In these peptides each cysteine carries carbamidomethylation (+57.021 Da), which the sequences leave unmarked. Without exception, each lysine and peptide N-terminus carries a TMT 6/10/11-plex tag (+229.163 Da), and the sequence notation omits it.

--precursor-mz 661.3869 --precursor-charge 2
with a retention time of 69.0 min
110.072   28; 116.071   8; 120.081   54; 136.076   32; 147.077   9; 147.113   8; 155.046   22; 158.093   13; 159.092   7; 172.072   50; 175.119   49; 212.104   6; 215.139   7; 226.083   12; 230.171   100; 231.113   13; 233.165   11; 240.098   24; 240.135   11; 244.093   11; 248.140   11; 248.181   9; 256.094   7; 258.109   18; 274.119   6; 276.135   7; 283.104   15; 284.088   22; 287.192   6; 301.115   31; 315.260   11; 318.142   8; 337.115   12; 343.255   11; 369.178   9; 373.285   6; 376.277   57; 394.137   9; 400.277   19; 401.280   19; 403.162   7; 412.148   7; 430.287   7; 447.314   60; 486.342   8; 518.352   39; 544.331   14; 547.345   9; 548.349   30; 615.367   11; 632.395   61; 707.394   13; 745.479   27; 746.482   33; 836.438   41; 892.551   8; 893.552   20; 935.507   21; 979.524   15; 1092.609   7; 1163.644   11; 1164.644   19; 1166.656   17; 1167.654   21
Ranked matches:
  LSNYEVLVR (prob. 0.99)
Modifications: only the fixed ones; Monoisotopic mass: 1320.7604 Da; Cleavages seen: 7 of 8; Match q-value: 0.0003; Measured neutral mass: 1320.759 Da; Order not fixed by the main ion series: L7-V8
Annotated peaks: 230.171: intact tag; 175.119: y1; 836.438: b5; 136.076: imm(Y); 935.507: b6; 979.524: y8; 544.331: b3; 158.093: y1-NH3; 707.394: b4; 315.260: a1; 343.255: b1; 486.342: y4; 430.287: b2

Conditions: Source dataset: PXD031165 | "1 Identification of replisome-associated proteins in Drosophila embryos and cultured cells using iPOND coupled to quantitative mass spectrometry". The sample was obtained from Drosophila melanogaster. Experimental condition: extract: iPOND streptavidin pull-down of EdU-labelled nascent chromatin; multiplexed conditions: EdU pulse and thymidine chase replicates. Cleaved with trypsin. Tandem mass spectra were obtained by HCD.